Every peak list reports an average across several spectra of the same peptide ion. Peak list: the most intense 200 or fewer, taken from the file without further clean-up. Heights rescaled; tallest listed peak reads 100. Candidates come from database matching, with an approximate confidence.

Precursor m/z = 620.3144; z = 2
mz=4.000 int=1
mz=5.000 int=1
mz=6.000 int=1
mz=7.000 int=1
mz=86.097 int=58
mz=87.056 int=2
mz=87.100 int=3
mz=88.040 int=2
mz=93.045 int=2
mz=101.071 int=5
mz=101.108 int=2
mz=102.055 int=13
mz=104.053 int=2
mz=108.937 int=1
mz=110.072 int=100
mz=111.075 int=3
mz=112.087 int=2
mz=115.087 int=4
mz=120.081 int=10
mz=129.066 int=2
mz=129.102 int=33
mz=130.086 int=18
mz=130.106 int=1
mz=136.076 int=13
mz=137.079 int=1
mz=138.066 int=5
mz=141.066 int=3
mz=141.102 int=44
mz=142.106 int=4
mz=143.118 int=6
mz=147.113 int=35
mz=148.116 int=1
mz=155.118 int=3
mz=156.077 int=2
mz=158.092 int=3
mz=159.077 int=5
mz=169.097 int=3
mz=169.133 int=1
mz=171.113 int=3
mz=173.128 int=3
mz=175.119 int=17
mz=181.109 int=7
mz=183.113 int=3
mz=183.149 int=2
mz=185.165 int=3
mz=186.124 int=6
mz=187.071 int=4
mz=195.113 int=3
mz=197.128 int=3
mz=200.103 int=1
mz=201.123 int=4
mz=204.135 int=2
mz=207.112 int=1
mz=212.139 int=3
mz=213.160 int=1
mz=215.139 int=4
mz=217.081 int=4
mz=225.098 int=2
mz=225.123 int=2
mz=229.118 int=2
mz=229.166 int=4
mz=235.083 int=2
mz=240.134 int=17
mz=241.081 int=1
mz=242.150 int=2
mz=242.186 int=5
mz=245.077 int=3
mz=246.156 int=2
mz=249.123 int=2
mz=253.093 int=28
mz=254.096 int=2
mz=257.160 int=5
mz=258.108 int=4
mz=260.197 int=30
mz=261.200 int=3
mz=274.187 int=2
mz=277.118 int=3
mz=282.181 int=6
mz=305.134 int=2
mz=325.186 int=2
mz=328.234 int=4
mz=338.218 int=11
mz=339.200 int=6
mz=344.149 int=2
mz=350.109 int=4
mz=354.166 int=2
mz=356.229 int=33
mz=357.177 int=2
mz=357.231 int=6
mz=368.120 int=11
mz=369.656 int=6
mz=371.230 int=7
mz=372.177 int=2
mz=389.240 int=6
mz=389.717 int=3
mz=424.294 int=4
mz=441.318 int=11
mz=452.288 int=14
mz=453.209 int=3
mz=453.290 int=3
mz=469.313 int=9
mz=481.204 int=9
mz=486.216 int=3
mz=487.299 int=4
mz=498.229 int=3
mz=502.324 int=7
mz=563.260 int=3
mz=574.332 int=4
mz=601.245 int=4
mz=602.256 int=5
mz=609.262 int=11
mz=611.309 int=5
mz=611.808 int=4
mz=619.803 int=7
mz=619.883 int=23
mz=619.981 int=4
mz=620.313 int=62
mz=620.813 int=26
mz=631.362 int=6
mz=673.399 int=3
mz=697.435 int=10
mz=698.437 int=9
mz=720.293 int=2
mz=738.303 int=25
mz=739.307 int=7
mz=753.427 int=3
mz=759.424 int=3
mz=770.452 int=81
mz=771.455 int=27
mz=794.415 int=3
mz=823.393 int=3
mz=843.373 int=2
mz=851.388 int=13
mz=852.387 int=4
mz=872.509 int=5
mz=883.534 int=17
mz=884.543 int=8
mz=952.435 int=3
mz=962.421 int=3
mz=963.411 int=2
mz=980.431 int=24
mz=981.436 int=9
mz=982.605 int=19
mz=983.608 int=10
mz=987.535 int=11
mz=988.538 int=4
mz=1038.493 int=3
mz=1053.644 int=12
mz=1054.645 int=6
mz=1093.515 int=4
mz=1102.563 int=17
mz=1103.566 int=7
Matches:
1. HDDLQELELK (very strong, 99%)
Chemical formula: C53H86N14O20
Share of listed intensity explained: 53%
Protein match: 3-demethoxyubiquinol 3-hydroxylase (ubiF, P75728)
Protein's organism: Escherichia coli
Order taken from the database: none
Matched peaks: 147.113 -> y_1+, 260.197 -> y_2+, 389.240 -> y_3+, 502.324 -> y_4+, 631.362 -> y_5+, 759.424 -> y_6+, 872.509 -> y_7+, 987.535 -> y_8+, 1102.563 -> y_9+, 253.093 -> b_2+, 368.120 -> b_3+, 481.204 -> b_4+, 609.262 -> b_5+, 305.134 -> b_5++, 738.303 -> b_6+, 369.656 -> b_6++, 851.388 -> b_7+, 980.431 -> b_8+, 1093.515 -> b_9+, 129.102 -> y_1-H2O+, 130.086 -> y_1-NH3+, 242.186 -> y_2-H2O+, 371.230 -> y_3-H2O+, 235.083 -> b_2-H2O+, 350.109 -> b_3-H2O+, 720.293 -> b_6-H2O+, 962.421 -> b_8-H2O+, 963.411 -> b_8-NH3+, 225.098 -> a_2+, 453.209 -> a_4+, 823.393 -> a_7+, 952.435 -> a_8+, 611.309 -> parent-H2O++, 620.313 -> parent++, 201.123 -> int DL-CO, 229.118 -> int DL, 242.150 -> int LQ, 258.108 -> int QE, 344.149 -> int DDL, 354.166 -> int ELE-H2O, 357.177 -> int DLQ, 372.177 -> int ELE, 486.216 -> int DLQE, 86.097 -> Imm-L/I, 88.040 -> Imm-D, 101.071 -> Imm-Q, 101.108 -> Imm-K, 102.055 -> Imm-E, 110.072 -> Imm-H, 87.100 -> Imm-L/I iso1, 111.075 -> Imm-H iso1, 130.106 -> y_1-H2O+ iso1, 148.116 -> y_1+ iso1, 254.096 -> b_2+ iso1, 261.200 -> y_2+ iso1, 611.808 -> parent-H2O++ iso1, 620.813 -> parent++ iso1, 739.307 -> b_6+ iso1, 852.387 -> b_7+ iso1, 981.436 -> b_8+ iso1, 988.538 -> y_8+ iso1, 1103.566 -> y_9+ iso1

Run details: Sample: Escherichia coli. Note that fragmentation was by HCD.